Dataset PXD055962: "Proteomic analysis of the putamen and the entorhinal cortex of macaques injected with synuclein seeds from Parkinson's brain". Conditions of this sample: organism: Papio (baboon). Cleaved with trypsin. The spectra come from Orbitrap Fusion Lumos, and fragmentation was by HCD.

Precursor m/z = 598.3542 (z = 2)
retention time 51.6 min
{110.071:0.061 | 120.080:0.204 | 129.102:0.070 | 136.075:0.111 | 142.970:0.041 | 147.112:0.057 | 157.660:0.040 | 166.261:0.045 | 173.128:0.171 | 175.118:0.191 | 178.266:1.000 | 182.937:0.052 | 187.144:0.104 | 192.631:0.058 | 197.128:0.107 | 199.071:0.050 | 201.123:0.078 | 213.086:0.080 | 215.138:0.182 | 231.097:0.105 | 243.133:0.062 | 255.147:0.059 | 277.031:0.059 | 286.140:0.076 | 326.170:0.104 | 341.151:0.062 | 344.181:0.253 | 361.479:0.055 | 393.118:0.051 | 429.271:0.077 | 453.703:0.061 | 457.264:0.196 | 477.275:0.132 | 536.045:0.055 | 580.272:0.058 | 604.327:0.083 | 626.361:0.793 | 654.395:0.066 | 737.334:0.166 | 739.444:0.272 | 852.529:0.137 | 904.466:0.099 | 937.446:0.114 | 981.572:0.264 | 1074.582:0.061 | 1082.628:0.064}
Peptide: ITEIIPVTGPR (prob. 99%)
Modifications: none
Calculated mass: 1194.6972 Da
Mass error: -2.8 ppm
Backbone bonds with an ion: 6 of 10
Protein: Plexin-A4 (PLXNA4, A0A096NEW7)
Observed mass: 1194.694 Da
Residues whose order the peaks leave open: P6-P10
What each peak is:
| m/z | ion |
|---|---|
| 173.128 | int. VT-CO |
| 175.118 | y1 |
| 187.144 | a2 |
| 197.128 | b2-H2O |
| 201.123 | int. VT |
| 213.086 | int. TE-H2O |
| 215.138 | b2 |
| 231.097 | int. TE |
| 243.133 | int. EI |
| 255.147 | y2-NH3 |
| 326.170 | b3-H2O |
| 344.181 | b3 |
| 429.271 | a4 |
| 457.264 | b4 |
| 626.361 | y6 |
| 739.444 | y7 |
| 852.529 | y8 |
| 981.572 | y9 |
| 1082.628 | y10 |